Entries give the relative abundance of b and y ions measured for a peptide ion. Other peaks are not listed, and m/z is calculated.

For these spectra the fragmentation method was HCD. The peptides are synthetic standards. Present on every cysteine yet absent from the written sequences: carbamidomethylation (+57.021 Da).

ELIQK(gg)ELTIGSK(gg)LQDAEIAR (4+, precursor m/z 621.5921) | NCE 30
175.119:21 <y1>
243.134:39 <b2>
246.156:22 <y2>
359.240:34 <y3>
428.232:4 <b6(2+)>
484.277:9 <b4>
488.283:40 <y4>
535.298:5 <b8(2+)>
559.320:41 <y5>
579.317:23 <y9(2+)>
622.833:29 <y10(2+)>
651.344:100 <y11(2+)>
674.347:71 <y6>
707.886:49 <y12(2+)>
726.414:7 <b5>
747.745:10 <y18(3+)>
758.410:37 <y13(2+)>
802.405:74 <y7>
814.952:10 <y14(2+)>
855.457:12 <b6>
915.489:58 <y8>
963.021:14 <b15(2+)>
1000.542:5 <y16(2+)>
1069.589:8 <b8>
1301.681:6 <y11>

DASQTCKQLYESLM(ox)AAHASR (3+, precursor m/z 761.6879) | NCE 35
175.119:77 <y1>
187.071:68 <b2>
235.627:29 <y4(2+)>
262.151:28 <y2>
271.146:11 <y5(2+)>
274.103:18 <b3>
306.664:9 <y6(2+)>
333.188:55 <y3>
380.182:25 <y7(2+)>
396.171:2 <b7(2+)>
402.162:11 <b4>
436.724:18 <y8(2+)>
460.201:12 <b8(2+)>
470.247:71 <y4>
480.240:20 <y9(2+)>
503.210:12 <b5>
516.743:12 <b9(2+)>
541.284:65 <y5>
544.761:9 <y10(2+)>
598.274:8 <b10(2+)>
612.321:100 <y6>
626.293:6 <y11(2+)>
662.796:6 <b11(2+)>
663.240:5 <b6>
682.835:3 <y12(2+)>
759.357:52 <y7>
791.335:9 <b7>
810.912:6 <y14(2+)>
872.441:15 <y8>
919.394:32 <b8>
941.451:8 <y16(2+)>
959.473:23 <y9>
1032.478:26 <b9>
1088.515:15 <y10>
1195.541:3 <b10>
1251.579:8 <y11>

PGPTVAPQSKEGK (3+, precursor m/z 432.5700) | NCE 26
147.113:4 <y1>
155.081:24 <b2>
204.134:16 <y2>
252.134:1 <b3>
274.656:3 <y5(2+)>
333.177:4 <y3>
353.182:11 <b4>
387.211:100 <y7(2+)>
422.730:20 <y8(2+)>
452.250:39 <b5>
461.272:6 <y4>
472.264:9 <y9(2+)>
522.788:12 <y10(2+)>
523.287:41 <b6>
546.788:5 <b11(2+)>
548.304:34 <y5>
571.314:45 <y11(2+)>
599.825:55 <y12(2+)>
620.340:3 <b7>
676.362:14 <y6>
748.399:2 <b8>
773.415:62 <y7>
844.452:18 <y8>
943.521:6 <y9>
1044.568:3 <y10>

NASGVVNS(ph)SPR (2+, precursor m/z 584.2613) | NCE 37
175.119:26 <y1>
186.087:60 <b2>
272.172:100 <y2>
273.119:7 <b3>
330.141:6 <b4>
429.209:7 <b5>
526.202:5 <y4>
640.245:18 <y5>
739.313:34 <y6>
838.382:6 <y7>
895.403:11 <y8>
982.435:19 <y9>

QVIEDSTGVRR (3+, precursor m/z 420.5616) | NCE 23
175.119:2 <y1>
228.134:6 <b2>
338.198:22 <y6(2+)>
395.712:36 <y7(2+)>
460.233:100 <y8(2+)>
516.775:90 <y9(2+)>
566.309:7 <y10(2+)>

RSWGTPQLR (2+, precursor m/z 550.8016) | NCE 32
175.119:100 <y1>
244.140:10 <b2>
288.203:8 <y2>
343.174:5 <b6(2+)>
407.204:8 <b7(2+)>
430.220:6 <b3>
487.241:6 <b4>
513.314:24 <y4>
588.289:87 <b5>
614.362:6 <y5>
671.383:26 <y6>
813.400:66 <b7>
857.463:34 <y7>
926.484:48 <b8>
944.495:78 <y8>

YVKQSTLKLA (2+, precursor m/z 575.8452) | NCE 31
203.139:55 <y2>
263.139:40 <b2>
331.234:33 <y3>
444.318:5 <y4>
444.779:89 <y8(2+)>
474.779:18 <b8(2+)>
494.314:17 <y9(2+)>
519.293:28 <b4>
531.321:57 <b9(2+)>
545.366:5 <y5>
606.325:6 <b5>
632.398:31 <y6>
707.372:14 <b6>
760.456:34 <y7>
820.456:67 <b7>
888.551:100 <y8>
948.551:31 <b8>
987.620:8 <y9>

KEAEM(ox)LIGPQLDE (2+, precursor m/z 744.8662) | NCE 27
148.060:11 <y1>
258.145:1 <b2>
263.087:30 <y2>
329.182:3 <b3>
376.171:12 <y3>
444.728:3 <b8(2+)>
458.225:4 <b4>
493.255:3 <b9(2+)>
504.230:3 <y4>
557.284:18 <b10(2+)>
601.283:17 <y5>
605.260:7 <b5>
613.826:14 <b11(2+)>
658.304:52 <y6>
671.340:8 <b12(2+)>
718.344:18 <b6>
771.388:6 <y7>
831.428:100 <b7>
884.472:2 <y8>
888.450:29 <b8>
985.502:3 <b9>
1113.561:26 <b10>
1226.645:7 <b11>

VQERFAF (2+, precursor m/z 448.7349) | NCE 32
166.086:33 <y1>
228.134:12 <b2>
237.123:5 <y2>
257.143:2 <b4(2+)>
513.278:12 <b4>
540.293:15 <y4>
660.346:9 <b5>
669.336:100 <y5>
731.383:14 <b6>
797.394:92 <y6>

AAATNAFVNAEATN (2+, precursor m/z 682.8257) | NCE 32
133.061:100 <y1>
143.081:22 <b2>
214.119:20 <b3>
234.108:89 <y2>
305.146:13 <y3>
315.166:11 <b4>
429.209:15 <b5>
434.188:7 <y4>
500.246:26 <b6>
619.268:3 <y6>
647.315:17 <b7>
746.383:14 <b8>
860.426:9 <b9>
931.463:16 <b10>
1060.506:3 <b11>

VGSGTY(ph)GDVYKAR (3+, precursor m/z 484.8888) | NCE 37
157.097:29 <b2>
175.119:34 <y1>
244.129:5 <b3>
246.156:49 <y2>
269.161:8 <y4(2+)>
318.695:8 <y5(2+)>
374.251:57 <y3>
376.208:5 <y6(2+)>
404.719:8 <y7(2+)>
526.234:35 <y8(2+)>
537.314:96 <y4>
576.758:27 <y9(2+)>
605.269:22 <y10(2+)>
636.383:63 <y5>
639.774:4 <b12(2+)>
648.785:5 <y11(2+)>
751.410:27 <y6>
808.431:100 <y7>
1051.461:38 <y8>
1152.509:9 <y9>
1209.530:4 <y10>

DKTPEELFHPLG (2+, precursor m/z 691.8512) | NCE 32
189.123:5 <y2>
244.129:85 <b2>
286.176:66 <y3>
345.177:75 <b3>
423.235:25 <y4>
519.766:26 <y9(2+)>
549.267:6 <b9(2+)>
570.303:21 <y5>
597.793:1 <b10(2+)>
634.338:2 <y11(2+)>
654.335:1 <b11(2+)>
683.388:9 <y6>
700.315:2 <b6>
812.430:11 <y7>
941.473:9 <y8>
960.467:5 <b8>
1038.526:100 <y9>
1097.526:16 <b9>
1139.573:21 <y10>

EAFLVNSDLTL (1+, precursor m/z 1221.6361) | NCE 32
201.087:26 <b2>
346.234:2 <y3>
348.155:100 <b3>
461.239:48 <b4>
560.308:17 <b5>
662.336:2 <y6>
674.351:4 <b6>
761.383:3 <b7>
876.410:5 <b8>